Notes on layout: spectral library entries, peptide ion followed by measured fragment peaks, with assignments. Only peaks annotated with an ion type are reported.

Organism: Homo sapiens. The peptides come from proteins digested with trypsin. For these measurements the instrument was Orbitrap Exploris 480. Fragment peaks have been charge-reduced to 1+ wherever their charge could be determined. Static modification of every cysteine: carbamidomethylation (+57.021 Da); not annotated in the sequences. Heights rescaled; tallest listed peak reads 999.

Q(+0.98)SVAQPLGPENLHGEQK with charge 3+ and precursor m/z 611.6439
129.102 <39> y1-H2O
147.113 <37> y1
199.072 <38> b2-H2O
217.081 <37> b2
298.139 <109> b3-H2O
369.177 <87> b4-H2O
461.235 <58> y4
598.293 <47> y5
825.414 <33> y7
1051.517 <176> y9
1108.538 <419> y10
1221.606 <37> y11
1301.649 <61> y12-NH3
1318.674 <999> y12
1429.709 <233> b14
Confidence in the match: very strong

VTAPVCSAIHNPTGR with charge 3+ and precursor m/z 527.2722
110.071 <160> imm. H
141.101 <42> internal AP-CO
169.096 <57> internal AP
169.133 <70> internal PV-CO
173.128 <111> a2
175.119 <48> y1
183.113 <205> b2-H2O
197.128 <48> internal PV
201.123 <97> b2
223.153 <33> internal IH-CO
244.165 <30> a3
251.148 <34> internal IH
254.148 <85> b3-H2O
357.155 <30> internal PVC
430.239 <147> y4
544.278 <82> y5
606.306 <108> y11^2+
681.333 <130> y6
740.864 <55> y14^2+
794.417 <43> y7
865.458 <33> y8
952.483 <92> y9
1112.533 <234> y10
1308.646 <999> y12
1379.683 <451> y13
Confidence in the match: very strong

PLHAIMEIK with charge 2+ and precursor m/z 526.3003
110.071 <341> imm. H
129.102 <143> y1-H2O
130.087 <46> y1-NH3
147.113 <279> y1
183.149 <290> a2
209.103 <44> internal HA
211.144 <80> b2
251.151 <51> internal LH
260.197 <209> y2
348.201 <65> b3
419.241 <73> b4
520.283 <53> y4
633.366 <78> y5
663.367 <45> b6
704.402 <259> y6
792.401 <180> b7
841.461 <999> y7
954.544 <175> y8
Confidence in the match: very strong